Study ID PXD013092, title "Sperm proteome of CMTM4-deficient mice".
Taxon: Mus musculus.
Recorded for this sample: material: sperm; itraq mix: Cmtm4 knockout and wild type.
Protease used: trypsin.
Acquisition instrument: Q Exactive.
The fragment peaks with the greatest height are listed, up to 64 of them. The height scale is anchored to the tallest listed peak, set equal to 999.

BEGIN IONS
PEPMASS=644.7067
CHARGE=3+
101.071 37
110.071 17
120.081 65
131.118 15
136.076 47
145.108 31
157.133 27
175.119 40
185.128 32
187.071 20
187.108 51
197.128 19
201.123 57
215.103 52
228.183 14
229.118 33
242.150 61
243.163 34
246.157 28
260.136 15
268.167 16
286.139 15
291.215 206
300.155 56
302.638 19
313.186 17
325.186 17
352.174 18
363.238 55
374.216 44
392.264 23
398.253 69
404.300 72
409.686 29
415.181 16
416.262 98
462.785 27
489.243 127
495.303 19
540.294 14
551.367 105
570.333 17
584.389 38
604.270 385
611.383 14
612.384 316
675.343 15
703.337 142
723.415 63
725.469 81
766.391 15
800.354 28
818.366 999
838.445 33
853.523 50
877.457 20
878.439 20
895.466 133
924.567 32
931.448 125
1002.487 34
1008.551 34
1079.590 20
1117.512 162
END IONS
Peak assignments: 612.384 is b5 | 291.215 is y1 | 895.466 is y7 | 551.367 is y3 | 416.262 is b3 | 725.469 is b6 | 404.300 is y2 | 398.253 is b3-H2O | 120.081 is F immonium | 723.415 is y5 | 242.150 is int. ALG | 853.523 is b7 | 584.389 is a5 | 101.071 is Q immonium | 1008.551 is y8 | 838.445 is y6 | 924.567 is b8 | 145.108 is intact tag | 877.457 is y7-H2O | 1079.590 is y9 | 878.439 is y7-NH3 | 495.303 is b4-H2O | 325.186 is y4-NH3++ | 313.186 is int. LQA | 286.139 is int. LGD | 540.294 is y9++
Proposed sequence: [+144.1021]-LGTPVLQALGDGDFIK[+144.1021] - 0.99
Calculated mass: 1931.0971 Da | Protein: Phosphoenolpyruvate carboxykinase [GTP], mitochondrial (Pck2, Q8BH04) | Measured neutral mass: 1931.098 Da | Order not shown by the fragments: L1-T3, P4-V5, G12-D13